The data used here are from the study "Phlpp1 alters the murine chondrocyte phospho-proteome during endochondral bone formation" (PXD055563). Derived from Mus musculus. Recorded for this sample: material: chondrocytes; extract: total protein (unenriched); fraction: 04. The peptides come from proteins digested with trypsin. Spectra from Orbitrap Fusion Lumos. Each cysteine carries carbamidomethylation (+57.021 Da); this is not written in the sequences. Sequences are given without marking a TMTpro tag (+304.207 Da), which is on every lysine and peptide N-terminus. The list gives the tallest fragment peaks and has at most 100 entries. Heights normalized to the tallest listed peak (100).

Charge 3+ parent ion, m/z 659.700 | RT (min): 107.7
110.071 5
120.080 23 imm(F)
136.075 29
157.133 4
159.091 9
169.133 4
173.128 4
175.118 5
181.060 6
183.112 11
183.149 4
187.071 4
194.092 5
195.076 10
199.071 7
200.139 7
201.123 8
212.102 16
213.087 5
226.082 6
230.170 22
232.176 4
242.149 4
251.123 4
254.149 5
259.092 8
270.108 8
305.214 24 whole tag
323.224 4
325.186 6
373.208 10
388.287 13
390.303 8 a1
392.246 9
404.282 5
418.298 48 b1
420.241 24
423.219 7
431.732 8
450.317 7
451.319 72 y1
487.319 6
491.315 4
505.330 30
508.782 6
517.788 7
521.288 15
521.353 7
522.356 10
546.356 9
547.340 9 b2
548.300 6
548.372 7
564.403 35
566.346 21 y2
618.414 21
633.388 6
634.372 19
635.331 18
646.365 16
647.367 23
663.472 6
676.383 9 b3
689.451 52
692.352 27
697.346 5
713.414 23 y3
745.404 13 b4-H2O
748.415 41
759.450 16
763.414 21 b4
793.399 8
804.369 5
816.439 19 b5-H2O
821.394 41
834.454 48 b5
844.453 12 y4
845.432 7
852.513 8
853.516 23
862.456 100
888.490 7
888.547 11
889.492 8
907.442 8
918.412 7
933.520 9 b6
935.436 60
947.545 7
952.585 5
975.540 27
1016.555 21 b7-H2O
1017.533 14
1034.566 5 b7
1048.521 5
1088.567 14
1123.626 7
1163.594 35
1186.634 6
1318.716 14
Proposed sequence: LEESAVTVMFDK (confident)
Molecular formula: C76[13C]14H147N15[15N]4O27S
Calculated mass: 1976.0786 Da
Matched intensity: 26%
Backbone bonds with an ion: 11 of 11
Organism: Mus musculus
Precursor neutral mass: 1976.078 Da
Likely also present: SLIAYVGDSTVLK, 3+, precursor 658.73. Ions: b2 505.330, y2 564.403, b3 618.414, y3 663.472, b4 689.451, b5 852.513, b8 1123.626